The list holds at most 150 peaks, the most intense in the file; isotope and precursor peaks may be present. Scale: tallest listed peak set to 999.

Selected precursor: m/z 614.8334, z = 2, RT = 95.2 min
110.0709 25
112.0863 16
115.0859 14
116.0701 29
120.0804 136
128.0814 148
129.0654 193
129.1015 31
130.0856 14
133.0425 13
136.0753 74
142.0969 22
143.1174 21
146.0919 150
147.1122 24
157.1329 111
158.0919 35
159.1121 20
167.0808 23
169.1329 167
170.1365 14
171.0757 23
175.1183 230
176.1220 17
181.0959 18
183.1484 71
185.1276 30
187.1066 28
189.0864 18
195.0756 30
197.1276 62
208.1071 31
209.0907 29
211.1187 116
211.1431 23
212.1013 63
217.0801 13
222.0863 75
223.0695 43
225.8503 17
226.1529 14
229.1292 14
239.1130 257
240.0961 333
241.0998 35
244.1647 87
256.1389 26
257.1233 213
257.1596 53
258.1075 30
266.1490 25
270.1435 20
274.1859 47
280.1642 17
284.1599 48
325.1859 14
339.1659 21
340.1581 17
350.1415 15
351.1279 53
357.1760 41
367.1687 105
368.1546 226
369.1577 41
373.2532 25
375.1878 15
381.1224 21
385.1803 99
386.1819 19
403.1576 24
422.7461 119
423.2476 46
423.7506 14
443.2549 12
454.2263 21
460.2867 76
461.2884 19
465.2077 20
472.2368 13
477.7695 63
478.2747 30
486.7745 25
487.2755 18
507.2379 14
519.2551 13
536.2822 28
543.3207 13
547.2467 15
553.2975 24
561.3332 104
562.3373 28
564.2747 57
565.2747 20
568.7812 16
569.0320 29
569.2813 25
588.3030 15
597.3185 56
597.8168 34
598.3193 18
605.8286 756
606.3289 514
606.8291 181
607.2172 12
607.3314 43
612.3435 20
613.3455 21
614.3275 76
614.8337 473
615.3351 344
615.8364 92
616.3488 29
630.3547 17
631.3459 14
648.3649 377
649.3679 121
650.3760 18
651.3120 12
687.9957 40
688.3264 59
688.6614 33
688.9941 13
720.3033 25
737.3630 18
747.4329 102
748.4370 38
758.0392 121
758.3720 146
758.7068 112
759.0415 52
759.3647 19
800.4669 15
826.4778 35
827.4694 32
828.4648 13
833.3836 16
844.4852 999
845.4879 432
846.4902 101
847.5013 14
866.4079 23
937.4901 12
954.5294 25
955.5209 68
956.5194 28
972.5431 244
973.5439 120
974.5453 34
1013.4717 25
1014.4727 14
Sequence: QQQPVSTSVVR 99%
Elemental formula: C51H89N17O18 | Mass error: -4.0 ppm | Cleavages seen: 9 of 10 | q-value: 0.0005 | From protein: AT-rich interactive domain-containing protein 2 (ARID2, Q68CP9) | Organism: Homo sapiens | Measured neutral mass: 1227.652 Da | Termini: one end was not made by the enzyme
Interpreted peaks:
| m/z | ion |
|---|---|
| 112.0863 | immonium R-NH3 |
| 158.0919 | y1-NH3 |
| 159.1121 | int VS-CO |
| 169.1329 | int PV-CO |
| 170.1365 | int PV-CO 13C |
| 171.0757 | int ST-H2O |
| 175.1183 | y1 |
| 176.1220 | y1 13C |
| 187.1066 | int VS |
| 189.0864 | int ST |
| 197.1276 | int PV |
| 229.1292 | a2 |
| 239.1130 | b2-H2O |
| 240.0961 | b2-NH3 |
| 241.0998 | b2-NH3 13C |
| 257.1233 | b2 |
| 257.1596 | y2-NH3 |
| 266.1490 | int PVS-H2O |
| 274.1859 | y2 |
| 284.1599 | int PVS |
| 325.1859 | int QPV |
| 367.1687 | b3-H2O |
| 368.1546 | b3-NH3 |
| 369.1577 | b3-NH3 13C |
| 373.2532 | y3 |
| 375.1878 | int VSTS |
| 385.1803 | b3 |
| 386.1819 | b3 13C |
| 422.7461 | y8²⁺ |
| 423.2476 | y8²⁺ 13C |
| 423.7506 | y8²⁺ 13C2 |
| 443.2549 | y4-NH3 |
| 460.2867 | y4 |
| 461.2884 | y4 13C |
| 465.2077 | b4-NH3 |
| 472.2368 | int PVSTS |
| 477.7695 | y9-H2O²⁺ |
| 478.2747 | y9-H2O²⁺ 13C |
| 486.7745 | y9²⁺ |
| 487.2755 | y9²⁺ 13C |
| 543.3207 | y5-H2O |
| 561.3332 | y5 |
| 562.3373 | y5 13C |
| 564.2747 | b5-NH3 |
| 565.2747 | b5-NH3 13C |
| 605.8286 | prec-H2O²⁺ |
| 606.3289 | prec-H2O²⁺ 13C |
| 606.8291 | prec-H2O²⁺ 13C2 |
| 607.3314 | prec-H2O²⁺ 13C3 |
| 614.8337 | prec²⁺ |
| 615.3351 | prec²⁺ 13C |
| 615.8364 | prec²⁺ 13C2 |
| 630.3547 | y6-H2O |
| 648.3649 | y6 |
| 649.3679 | y6 13C |
| 650.3760 | y6 13C2 |
| 651.3120 | b6-NH3 |
| 747.4329 | y7 |
| 748.4370 | y7 13C |
| 826.4778 | y8-H2O |
| 844.4852 | y8 |
| 845.4879 | y8 13C |
| 846.4902 | y8 13C2 |
| 847.5013 | y8 13C3 |
| 954.5294 | y9-H2O |
| 955.5209 | y9-NH3 |
| 956.5194 | y9-NH3 13C |
| 972.5431 | y9 |
| 973.5439 | y9 13C |
| 974.5453 | y9 13C2 |

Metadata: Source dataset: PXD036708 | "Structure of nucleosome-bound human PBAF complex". Sample source (organism): Homo sapiens. Conditions of this sample: strain: Expi293F; material: purified recombinant PBAF complex bound to acetylated nucleosome; treatment: DSS cross-linking with ADP-BeF3. Digestion: trypsin. Fragment spectra were generated by HCD and measured on Q Exactive.